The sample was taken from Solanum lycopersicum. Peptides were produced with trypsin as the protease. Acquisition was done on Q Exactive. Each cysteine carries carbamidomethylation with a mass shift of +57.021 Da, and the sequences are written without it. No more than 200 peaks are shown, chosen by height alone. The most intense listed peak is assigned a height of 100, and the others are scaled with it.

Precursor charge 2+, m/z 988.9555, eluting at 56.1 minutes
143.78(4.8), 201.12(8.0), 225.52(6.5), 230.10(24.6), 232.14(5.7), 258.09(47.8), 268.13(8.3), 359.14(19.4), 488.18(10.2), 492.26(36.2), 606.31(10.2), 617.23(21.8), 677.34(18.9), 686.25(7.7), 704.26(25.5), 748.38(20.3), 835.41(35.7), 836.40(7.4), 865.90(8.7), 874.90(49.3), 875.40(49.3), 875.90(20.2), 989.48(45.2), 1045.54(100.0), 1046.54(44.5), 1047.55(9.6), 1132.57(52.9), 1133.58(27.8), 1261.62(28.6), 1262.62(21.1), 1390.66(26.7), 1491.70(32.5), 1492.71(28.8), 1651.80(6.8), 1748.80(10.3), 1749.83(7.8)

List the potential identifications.
EVPCTEESPISAANPYGR
Certainty: 99%

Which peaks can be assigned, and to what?
201.12 → a2
230.10 → int(PC-CO)
232.14 → y2
258.09 → int(PC)
359.14 → int(PCT)
488.18 → int(PCTE)
492.26 → y4
606.31 → y5
617.23 → int(PCTEE)
677.34 → y6
704.26 → int(PCTEES)
748.38 → y7
835.41 → y8
865.90 → y16-H2O 2+
874.90 → y16 2+
875.40 → y16 2+ isotope
875.90 → y16 2+ 2nd isotope
1045.54 → y10
1046.54 → y10 isotope
1047.55 → y10 2nd isotope
1132.57 → y11
1133.58 → y11 isotope
1261.62 → y12
1262.62 → y12 isotope
1390.66 → y13
1491.70 → y14
1748.80 → y16